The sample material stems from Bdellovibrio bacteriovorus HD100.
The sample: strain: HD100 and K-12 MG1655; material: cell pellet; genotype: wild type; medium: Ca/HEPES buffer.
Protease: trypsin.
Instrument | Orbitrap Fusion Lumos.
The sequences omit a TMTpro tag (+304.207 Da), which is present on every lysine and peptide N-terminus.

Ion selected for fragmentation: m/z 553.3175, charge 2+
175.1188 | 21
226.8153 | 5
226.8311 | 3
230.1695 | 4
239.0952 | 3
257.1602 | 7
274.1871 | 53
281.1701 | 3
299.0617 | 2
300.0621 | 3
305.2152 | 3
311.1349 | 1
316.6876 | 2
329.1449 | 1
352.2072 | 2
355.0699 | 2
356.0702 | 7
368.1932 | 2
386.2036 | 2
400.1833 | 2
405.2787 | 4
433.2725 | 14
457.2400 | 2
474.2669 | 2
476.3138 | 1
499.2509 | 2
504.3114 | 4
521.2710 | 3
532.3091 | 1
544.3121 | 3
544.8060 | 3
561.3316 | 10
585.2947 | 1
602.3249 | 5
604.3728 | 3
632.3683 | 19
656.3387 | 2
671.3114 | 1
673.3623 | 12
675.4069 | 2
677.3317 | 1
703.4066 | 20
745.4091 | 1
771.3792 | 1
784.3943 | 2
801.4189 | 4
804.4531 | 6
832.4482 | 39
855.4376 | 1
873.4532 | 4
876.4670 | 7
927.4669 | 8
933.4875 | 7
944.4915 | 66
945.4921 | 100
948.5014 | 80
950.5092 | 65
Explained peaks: y1 +R 175.12 | y2 +V 274.19 | y4 +AE 474.27 | y6 +GA 602.32 | y7 +A 673.36 | b1 +Q 433.27 | b2 +A 504.31 | b3 +G 561.33 | b4 +A 632.37 | b5 +A 703.41 | b6 +E 832.45 | y2-NH3 257.16 | y3-NH3 386.20 | y4-NH3 457.24 | y6-NH3 585.29 | y7-NH3 656.34 | a1 405.28 | a2 476.31 | a4 604.37 | a5 675.41 | a6 804.45 | precursor-H2O^2 544.31 | precursor-NH3^2 544.81 | GAAE internal 329.14 | cleaved tag 305.22
Peptide: QAGAAEVR
Confidence in the match: secure, 99%
Error: -0.7 ppm; Matched intensity: 37%; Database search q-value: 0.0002; From protein: Bifunctional protein GlmU (glmU, Q6MHV9); Protein positions: 40-47; Organism: Bdellovibrio bacteriovorus; Observed mass: 1104.620 Da